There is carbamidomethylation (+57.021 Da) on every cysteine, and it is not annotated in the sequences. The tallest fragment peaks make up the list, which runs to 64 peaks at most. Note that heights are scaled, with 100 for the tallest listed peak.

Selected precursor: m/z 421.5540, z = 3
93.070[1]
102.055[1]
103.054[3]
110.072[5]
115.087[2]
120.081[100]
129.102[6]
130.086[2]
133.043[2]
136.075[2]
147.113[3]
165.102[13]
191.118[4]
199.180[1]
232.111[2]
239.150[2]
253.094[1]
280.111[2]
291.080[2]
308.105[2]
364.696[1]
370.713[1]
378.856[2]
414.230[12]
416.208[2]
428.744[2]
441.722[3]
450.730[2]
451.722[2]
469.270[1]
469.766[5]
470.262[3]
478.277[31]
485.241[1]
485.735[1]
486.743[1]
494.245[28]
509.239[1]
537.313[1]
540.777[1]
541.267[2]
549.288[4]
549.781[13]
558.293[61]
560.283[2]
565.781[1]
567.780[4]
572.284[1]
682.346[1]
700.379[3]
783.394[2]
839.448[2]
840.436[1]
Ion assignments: immonium F (120.081), y1-H2O (129.102), y1-NH3 (130.086), immonium C(cam) (133.043), immonium Y (136.075), y1 (147.113), a2 (280.111), b2 (308.105), CVR internal (416.208), y6^2+ (428.744), y7-H2O^2+ (469.270), y7-NH3^2+ (469.766), y7^2+ (478.277), y4 (537.313), y8-H2O^2+ (549.288), y8-NH3^2+ (549.781), y8^2+ (558.293), y5 (700.379), y6-NH3 (839.448)
Top candidate: FCVRYFRSK
Assignment confidence: confident, 99%
Mods: only the fixed ones; Formula: C58H87N17O13S; Calculated monoisotopic mass: 1261.6390 Da; Precursor error: +0.9 ppm; Explained intensity: 69%; Cleavages seen: 6 of 8; Source protein: Zinc finger protein 462 (ZNF462, Q96JM2); Stretches of unproven order: F6-S8

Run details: The origin of the sample is Homo sapiens. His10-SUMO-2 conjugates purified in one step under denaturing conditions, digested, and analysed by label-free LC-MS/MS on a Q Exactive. Recorded for this sample: strain: U2OS; treatment: hydroxyurea; time: 24 h; extract: His10-SUMO-2 conjugate purification (denaturing). The proteins underwent trypsin digestion. The fragments were produced by HCD.